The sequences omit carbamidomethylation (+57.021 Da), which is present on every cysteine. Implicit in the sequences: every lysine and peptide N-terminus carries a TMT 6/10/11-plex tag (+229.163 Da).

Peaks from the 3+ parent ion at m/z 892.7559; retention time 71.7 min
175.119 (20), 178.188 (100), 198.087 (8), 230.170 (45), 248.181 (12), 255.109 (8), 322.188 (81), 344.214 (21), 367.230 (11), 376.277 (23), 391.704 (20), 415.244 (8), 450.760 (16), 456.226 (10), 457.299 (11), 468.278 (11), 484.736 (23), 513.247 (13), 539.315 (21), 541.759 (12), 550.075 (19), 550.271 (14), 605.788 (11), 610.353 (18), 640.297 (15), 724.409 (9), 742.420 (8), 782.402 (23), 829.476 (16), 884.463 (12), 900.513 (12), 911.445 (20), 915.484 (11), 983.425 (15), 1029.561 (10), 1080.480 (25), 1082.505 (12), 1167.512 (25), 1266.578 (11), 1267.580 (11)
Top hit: HTAAGDEGGGQSLVSPGSCLEDFR
Confidence in the match: 0.99
Modifications: only the fixed ones
Precursor mass error: +0.4 ppm
Intensity explained: 59%
Bonds covered: 16 of 23
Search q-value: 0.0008
Protein: Collagen alpha-2(IV) chain (COL4A2, P08572)
Location: 1628-1651
Observed mass: 2675.246 Da
Specificity: one end was not made by the enzyme
Residues the ladder does not order: G5-D6, S12-L13, G17-D22
Peaks accounted for: 322.188 y(2)+, 230.170 intact tag, 1080.480 y(9)+, 1167.512 y(10)+, 782.402 b(6)+, 484.736 b(8)++, 539.315 b(3)+, 391.704 b(6)++, 175.119 y(1)+, 911.445 b(7)+, 610.353 b(4)+, 983.425 y(8)+, 640.297 b(12)-H2O++, 513.247 b(9)++, 1082.505 b(10)+, 541.759 b(10)++, 367.230 b(1)+, 605.788 b(11)++, 1267.580 y(11)+ iso1, 1266.578 y(11)+, 468.278 b(2)+, 456.226 b(7)++

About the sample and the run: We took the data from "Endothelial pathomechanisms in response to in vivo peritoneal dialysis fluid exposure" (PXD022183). The sample originates from Homo sapiens. Digestion protease: trypsin. Tandem mass spectra were obtained on Q Exactive by means of HCD fragmentation.